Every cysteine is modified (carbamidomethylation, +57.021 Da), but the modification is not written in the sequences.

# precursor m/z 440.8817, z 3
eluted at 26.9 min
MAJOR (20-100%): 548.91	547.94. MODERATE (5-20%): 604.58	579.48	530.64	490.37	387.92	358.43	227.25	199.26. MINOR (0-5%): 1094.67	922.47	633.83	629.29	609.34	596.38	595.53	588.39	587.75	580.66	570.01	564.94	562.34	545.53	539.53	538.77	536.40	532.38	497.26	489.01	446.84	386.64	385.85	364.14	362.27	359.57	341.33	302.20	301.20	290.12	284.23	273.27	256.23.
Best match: no peptide assigned
Precursor neutral mass: 1319.623 Da

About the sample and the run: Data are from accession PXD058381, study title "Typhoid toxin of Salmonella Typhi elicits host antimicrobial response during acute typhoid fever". organism=Homo sapiens. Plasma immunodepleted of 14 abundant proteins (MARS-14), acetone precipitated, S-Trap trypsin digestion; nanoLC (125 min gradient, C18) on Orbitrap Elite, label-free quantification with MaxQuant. The proteins underwent trypsin digestion. Instrument and fragmentation method: LTQ Orbitrap Elite, CID. Fragments were measured at unit resolution, so match them within 0.5 m/z.